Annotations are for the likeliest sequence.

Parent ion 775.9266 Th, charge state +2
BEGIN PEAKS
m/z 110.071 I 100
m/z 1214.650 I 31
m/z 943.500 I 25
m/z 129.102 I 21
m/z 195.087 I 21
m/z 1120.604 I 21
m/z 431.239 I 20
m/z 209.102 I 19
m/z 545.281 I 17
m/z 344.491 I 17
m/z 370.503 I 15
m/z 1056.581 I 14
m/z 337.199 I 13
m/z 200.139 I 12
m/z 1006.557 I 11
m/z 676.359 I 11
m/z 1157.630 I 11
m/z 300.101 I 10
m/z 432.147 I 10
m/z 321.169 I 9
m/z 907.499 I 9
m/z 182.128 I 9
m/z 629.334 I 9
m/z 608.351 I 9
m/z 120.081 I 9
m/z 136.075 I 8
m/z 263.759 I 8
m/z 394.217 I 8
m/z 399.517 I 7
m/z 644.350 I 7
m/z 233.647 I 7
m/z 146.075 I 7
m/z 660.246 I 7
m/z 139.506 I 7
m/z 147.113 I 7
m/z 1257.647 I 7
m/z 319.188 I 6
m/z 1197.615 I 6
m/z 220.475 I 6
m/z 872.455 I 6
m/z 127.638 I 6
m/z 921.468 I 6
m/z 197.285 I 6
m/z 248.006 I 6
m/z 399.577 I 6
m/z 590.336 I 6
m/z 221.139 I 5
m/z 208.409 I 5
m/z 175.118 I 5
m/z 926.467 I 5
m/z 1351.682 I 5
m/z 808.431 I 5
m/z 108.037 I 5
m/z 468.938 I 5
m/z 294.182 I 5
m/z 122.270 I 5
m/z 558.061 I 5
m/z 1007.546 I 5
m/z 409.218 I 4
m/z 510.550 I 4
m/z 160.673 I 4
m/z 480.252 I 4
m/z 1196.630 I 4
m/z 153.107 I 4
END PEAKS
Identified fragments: 110.071: imm(H) | 1214.650: y11 | 943.500: y8 | 129.102: y1-H2O | 195.087: int HG | 1120.604: b11 | 431.239: y3 | 209.102: int AH | 545.281: y4 | 1056.581: y9 | 337.199: b3 | 200.139: b2 | 1006.557: b10 | 676.359: y12^2+ | 1157.630: y10 | 907.499: b9 | 182.128: b2-H2O | 629.334: b12^2+ | 608.351: b6 | 120.081: imm(F) | 394.217: b4 | 644.350: y5 | 147.113: y1 | 319.188: b3-H2O | 1197.615: y11-NH3 | 872.455: y7 | 590.336: b6-H2O | 926.467: y8-NH3 | 808.431: b8 | 294.182: y2 | 409.218: int HGTI | 1196.630: y11-H2O
Putative IDs:
1. KAHGTIAEVVNHFK (very high)
Modifications: none | Chemical formula: C70H111N21O19 | Calculated mass: 1549.8365 Da | Explained intensity: 68% | Backbone bonds with an ion: 12 of 13 | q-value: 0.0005 | From protein: 1-acyl-sn-glycerol-3-phosphate acyltransferase (plsC, P26647) | Residues: 123-136 | Residues the ladder does not order: K1-A2

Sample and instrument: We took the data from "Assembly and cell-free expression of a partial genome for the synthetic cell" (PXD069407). Recorded for this sample: material: cell-free expression reaction (PURE system); time: 16 h at 37 °C; extract: tryptic digest. Digest: trypsin. Mass spectrometer: Q Exactive.